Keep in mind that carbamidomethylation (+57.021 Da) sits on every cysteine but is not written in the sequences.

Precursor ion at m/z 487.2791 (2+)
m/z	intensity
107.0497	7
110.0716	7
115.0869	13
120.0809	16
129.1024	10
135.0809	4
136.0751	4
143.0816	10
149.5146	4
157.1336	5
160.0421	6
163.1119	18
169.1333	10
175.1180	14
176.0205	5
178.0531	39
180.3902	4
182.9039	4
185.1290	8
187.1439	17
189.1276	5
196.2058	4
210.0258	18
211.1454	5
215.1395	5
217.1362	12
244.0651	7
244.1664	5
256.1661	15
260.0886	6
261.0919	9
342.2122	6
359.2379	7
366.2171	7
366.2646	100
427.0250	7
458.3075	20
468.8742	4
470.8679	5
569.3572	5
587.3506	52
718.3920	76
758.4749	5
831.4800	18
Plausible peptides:
1) AAIMEVLAR - high
Formula: C42H76N12O12S | Calculated monoisotopic mass: 972.5426 Da | Error: +1.0 ppm | Cleavages seen: 6 of 8 | Precursor neutral mass: 972.544 Da
Matched peaks: 175.1180 -> y1, 359.2379 -> y3, 458.3075 -> y4, 587.3506 -> y5, 718.3920 -> y6, 831.4800 -> y7, 143.0816 -> b2, 256.1661 -> b3, 342.2122 -> y3-NH3, 115.0869 -> a2

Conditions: Proteins were cut into peptides with trypsin. Spectra were recorded on Q Exactive using HCD fragmentation.